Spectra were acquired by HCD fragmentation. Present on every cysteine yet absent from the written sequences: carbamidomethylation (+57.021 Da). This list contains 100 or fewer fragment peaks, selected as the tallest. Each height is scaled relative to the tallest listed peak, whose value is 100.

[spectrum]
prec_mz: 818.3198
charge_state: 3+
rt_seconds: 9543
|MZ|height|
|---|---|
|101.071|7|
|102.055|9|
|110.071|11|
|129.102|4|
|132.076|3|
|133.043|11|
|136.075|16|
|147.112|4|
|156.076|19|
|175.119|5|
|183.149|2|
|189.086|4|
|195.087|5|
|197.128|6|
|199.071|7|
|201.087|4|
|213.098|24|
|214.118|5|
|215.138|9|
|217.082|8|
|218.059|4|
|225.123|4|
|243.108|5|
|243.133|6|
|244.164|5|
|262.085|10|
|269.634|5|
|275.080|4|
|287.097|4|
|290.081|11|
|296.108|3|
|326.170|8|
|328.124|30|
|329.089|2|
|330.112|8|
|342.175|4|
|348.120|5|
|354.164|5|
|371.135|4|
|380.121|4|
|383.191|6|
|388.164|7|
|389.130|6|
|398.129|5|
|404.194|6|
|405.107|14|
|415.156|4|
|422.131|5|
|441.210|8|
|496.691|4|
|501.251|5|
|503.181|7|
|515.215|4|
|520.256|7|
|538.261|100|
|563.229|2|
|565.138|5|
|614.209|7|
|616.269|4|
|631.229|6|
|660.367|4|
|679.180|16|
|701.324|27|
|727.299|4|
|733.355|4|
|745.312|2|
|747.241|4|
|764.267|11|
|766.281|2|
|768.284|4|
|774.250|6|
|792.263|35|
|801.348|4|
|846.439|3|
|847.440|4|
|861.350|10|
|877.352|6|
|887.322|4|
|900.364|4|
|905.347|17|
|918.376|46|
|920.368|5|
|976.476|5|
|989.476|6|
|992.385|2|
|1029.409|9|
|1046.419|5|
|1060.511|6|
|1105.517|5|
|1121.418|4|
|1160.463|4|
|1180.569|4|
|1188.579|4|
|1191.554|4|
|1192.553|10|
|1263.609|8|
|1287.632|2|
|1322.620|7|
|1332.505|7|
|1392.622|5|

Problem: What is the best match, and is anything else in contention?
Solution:
  CEDCGGLLSEGDNQGCYPLDGH (99%)

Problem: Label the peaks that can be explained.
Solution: immonium Q at 101.071, immonium E at 102.055, immonium H at 110.071, a1 at 133.043, immonium Y at 136.075, y1 at 156.076, internal SE-28 at 189.086, y2-18 at 195.087, internal SE-18 at 199.071, y2 at 213.098, internal SE at 217.082, internal CG at 218.059, internal NQ at 243.108, a2 at 262.085, y5^2 at 269.634, internal CGG at 275.080, internal GDN at 287.097, b2 at 290.081, internal PLD at 326.170, y3 at 328.124, internal PLDG at 383.191, internal CGGL at 388.164, internal SEGD at 389.130, b3 at 405.107, internal GDNQ at 415.156, y4 at 441.210, y5 at 538.261, b4 at 565.138, b6 at 679.180, y6 at 701.324, a7 at 764.267, b7-18 at 774.250, b7 at 792.263, y7 at 861.350, a8 at 877.352, y8-18 at 900.364, b8 at 905.347, y8 at 918.376, b9 at 992.385, y9-17 at 1029.409, b10 at 1121.418

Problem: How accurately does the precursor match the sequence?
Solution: We calculate m/z 818.3195, so the error is +0.4 ppm.